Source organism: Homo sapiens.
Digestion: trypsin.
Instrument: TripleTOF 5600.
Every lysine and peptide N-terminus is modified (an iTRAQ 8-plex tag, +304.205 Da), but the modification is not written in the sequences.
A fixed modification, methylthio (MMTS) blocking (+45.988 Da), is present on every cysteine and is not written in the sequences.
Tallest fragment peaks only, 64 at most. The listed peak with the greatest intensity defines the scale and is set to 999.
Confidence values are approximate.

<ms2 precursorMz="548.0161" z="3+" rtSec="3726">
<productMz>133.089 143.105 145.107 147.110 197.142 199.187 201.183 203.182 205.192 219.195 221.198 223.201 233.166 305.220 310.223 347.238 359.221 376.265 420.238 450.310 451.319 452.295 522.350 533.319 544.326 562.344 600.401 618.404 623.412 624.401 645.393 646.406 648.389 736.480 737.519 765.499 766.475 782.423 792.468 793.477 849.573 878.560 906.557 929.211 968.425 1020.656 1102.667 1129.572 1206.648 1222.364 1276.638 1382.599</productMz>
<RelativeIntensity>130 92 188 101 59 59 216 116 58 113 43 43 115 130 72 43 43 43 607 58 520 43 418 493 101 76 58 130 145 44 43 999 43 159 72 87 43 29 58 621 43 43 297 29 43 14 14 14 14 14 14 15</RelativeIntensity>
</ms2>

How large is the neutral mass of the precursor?
M = (m/z − 1.00728) × 3 = 1641.026 Da.

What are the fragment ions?
420.238,b1
451.319,y1
522.350,y2
533.319,b2
618.404,a3
623.412,y3
646.406,b3
736.480,y4
793.477,b4
849.573,y5
878.560,a5
906.557,b5
1102.667,b7-H2O

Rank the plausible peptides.
DLLFILTAK
Est. probability: 99%

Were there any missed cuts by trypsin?
None.

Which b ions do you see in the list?
b1, b2, b3, b4 and b5.

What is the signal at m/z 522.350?
The signal at m/z 522.350 corresponds to y2, namely the last 2 residues (AK), charge 1+.

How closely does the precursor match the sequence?
Error in ppm: -3.8 (calculated m/z 548.0182).